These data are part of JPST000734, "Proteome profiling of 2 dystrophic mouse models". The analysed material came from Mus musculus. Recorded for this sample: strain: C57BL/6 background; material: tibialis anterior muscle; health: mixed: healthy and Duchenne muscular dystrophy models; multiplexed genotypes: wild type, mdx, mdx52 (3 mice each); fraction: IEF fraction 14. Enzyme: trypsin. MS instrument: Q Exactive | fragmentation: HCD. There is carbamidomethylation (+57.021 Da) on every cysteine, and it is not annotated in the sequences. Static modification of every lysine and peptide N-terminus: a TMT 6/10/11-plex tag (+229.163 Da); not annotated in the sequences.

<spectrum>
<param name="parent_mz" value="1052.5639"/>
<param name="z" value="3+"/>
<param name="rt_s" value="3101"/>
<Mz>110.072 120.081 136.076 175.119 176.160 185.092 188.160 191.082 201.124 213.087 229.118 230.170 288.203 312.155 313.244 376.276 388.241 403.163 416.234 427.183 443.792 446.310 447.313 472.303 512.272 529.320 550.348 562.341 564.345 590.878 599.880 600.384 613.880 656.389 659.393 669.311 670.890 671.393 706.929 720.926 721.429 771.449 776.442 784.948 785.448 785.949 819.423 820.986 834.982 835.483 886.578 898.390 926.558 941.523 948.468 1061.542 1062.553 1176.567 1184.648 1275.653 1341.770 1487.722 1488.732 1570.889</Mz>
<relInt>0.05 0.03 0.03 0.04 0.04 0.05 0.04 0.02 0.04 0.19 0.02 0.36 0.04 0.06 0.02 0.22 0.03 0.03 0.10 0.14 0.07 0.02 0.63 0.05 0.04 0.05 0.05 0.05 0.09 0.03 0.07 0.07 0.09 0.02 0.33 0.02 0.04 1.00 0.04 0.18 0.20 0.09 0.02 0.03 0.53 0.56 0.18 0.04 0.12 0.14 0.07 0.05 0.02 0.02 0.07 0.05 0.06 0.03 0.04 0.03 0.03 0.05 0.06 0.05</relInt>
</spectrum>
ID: GELKGPSVDVEVPDVDLECPDAK, 0.99
Formula: C129[13C]12H230N29[15N]3O46S
Calculated monoisotopic mass: 3154.6676 Da
Bond coverage: 19 of 22
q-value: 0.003
From protein: AHNAK nucleoprotein (Ahnak, E9Q616)
Precursor neutral mass: 3154.670 Da
Residues whose order the peaks leave open: G1-E2, P6-S7, P13-D14
Interpreted peaks: b9++ 671.393 | y2+ 447.313 | b11++ 13C 785.949 | b11++ 785.448 | whole tag 230.170 | y4+ 659.393 | y1+ 376.276 | b10++ 13C 721.429 | internal-PD 213.087 | b10++ 720.926 | y5+ 819.423 | b12++ 13C 835.483 | internal-PDVD 427.183 | b12++ 834.982 | b2+ 416.234 | b7++ 564.345 | b8++ 613.880 | b4++ 443.792 | b4+ 886.578 | y6+ 948.468 | y11+ 13C 1488.732 | internal-VPD 312.155 | y7+ 13C 1062.553 | y7+ 1061.542 | b3+ 529.320 | y11+ 1487.722 | y3+ 562.341 | internal-PS 185.092 | b5++ 472.303 | internal-VE-CO 201.124 | a2+ 388.241 | b9+ 1341.770 | internal-LEC 403.163 | y9+ 1275.653 | y8+ 1176.567 | b11-H2O++ 776.442 | internal-VE 229.118 | internal-PDVDLE 669.311